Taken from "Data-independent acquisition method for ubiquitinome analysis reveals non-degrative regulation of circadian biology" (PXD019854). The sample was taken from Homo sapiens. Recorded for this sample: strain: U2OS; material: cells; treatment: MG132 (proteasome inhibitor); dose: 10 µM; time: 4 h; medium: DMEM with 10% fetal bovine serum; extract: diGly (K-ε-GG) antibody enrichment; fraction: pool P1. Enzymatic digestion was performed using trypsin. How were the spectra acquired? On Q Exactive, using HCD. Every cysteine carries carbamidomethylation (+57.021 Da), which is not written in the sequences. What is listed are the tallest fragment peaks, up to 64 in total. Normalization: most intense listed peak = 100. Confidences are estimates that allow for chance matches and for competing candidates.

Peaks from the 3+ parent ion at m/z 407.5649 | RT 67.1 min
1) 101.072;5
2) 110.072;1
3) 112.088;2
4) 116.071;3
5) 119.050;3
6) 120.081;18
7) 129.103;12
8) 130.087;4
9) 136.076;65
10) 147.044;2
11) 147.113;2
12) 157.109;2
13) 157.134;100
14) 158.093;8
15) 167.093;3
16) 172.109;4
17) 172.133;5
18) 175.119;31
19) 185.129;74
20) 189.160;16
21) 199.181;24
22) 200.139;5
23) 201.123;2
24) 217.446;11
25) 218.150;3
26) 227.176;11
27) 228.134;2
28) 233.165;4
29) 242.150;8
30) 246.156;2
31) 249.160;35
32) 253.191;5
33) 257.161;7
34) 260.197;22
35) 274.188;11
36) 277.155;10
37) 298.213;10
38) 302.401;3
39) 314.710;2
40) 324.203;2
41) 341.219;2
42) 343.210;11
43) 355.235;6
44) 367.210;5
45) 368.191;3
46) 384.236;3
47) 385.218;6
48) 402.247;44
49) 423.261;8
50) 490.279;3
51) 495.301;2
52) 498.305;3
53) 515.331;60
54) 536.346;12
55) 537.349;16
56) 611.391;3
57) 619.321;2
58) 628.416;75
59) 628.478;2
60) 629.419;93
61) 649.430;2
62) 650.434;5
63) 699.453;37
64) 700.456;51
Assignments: immonium R-17 = 112.088; immonium F = 120.081; y(1)-18 = 157.109; y(1)-17 = 158.093; y(3)^2 = 172.109; y(1) = 175.119; a(2) = 233.165; y(2) = 246.156; y(3) = 343.210; y(4) = 490.279; y(5) = 619.321
Peptide: FLK(+114.04)VEFPAR - 0.90
Mods: a diglycine remnant of ubiquitin on K3 | Elemental formula: C58H89N15O14 | Precursor error: +1.3 ppm | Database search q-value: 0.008 | Protein match: Alpha-mannosidase 2C1 (MAN2C1, Q9NTJ4) | Organism: Homo sapiens | Order taken from the database: F1-V4